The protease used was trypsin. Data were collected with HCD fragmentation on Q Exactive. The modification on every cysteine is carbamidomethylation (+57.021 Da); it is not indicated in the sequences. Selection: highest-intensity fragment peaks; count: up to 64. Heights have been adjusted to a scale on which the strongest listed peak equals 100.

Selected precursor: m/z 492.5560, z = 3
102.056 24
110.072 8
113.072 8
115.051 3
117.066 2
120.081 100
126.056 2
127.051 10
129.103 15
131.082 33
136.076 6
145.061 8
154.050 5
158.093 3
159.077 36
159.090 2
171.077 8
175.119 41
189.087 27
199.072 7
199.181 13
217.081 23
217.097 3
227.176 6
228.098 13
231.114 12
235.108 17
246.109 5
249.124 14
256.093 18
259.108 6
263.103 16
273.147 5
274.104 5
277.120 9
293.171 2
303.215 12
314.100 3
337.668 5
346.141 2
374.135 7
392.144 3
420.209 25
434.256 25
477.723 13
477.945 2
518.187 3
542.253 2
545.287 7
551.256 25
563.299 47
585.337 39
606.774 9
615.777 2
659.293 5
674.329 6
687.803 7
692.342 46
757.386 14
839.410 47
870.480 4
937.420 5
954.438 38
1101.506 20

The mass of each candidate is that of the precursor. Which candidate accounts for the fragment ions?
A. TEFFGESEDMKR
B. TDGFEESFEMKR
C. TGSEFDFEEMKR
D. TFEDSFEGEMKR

C
Counting the matched b and y ions gives 4 for A, 7 for B, 16 for C and 6 for D.

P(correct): 99%
Assigned peaks: 102.056 = immonium E | 117.066 = internal GS-CO | 120.081 = immonium F | 127.051 = internal GS-H2O | 131.082 = a2 | 145.061 = internal GS | 158.093 = y1-NH3 | 159.077 = b2 | 175.119 = y1 | 189.087 = internal SE-CO | 199.072 = internal SE-H2O | 217.081 = internal SE | 228.098 = b3-H2O | 235.108 = internal FD-CO | 246.109 = b3 | 249.124 = internal EF-CO | 256.093 = internal GSE-H2O | 259.108 = internal EF-H2O | 263.103 = internal FD | 273.147 = y4-H2O 2+ | 274.104 = internal GSE | 277.120 = internal EF | 303.215 = y2 | 337.668 = y5-H2O 2+ | 374.135 = internal EFD-H2O | 392.144 = internal EFD | 420.209 = y6 2+ | 434.256 = y3 | 477.723 = y7 2+ | 542.253 = y8-H2O 2+ | 545.287 = y4-H2O | 551.256 = y8 2+ | 563.299 = y4 | 606.774 = y9-H2O 2+ | 615.777 = y9 2+ | 659.293 = y10 2+ | 674.329 = y5-H2O | 687.803 = y11 2+ | 692.342 = y5 | 839.410 = y6 | 954.438 = y7 | 1101.506 = y8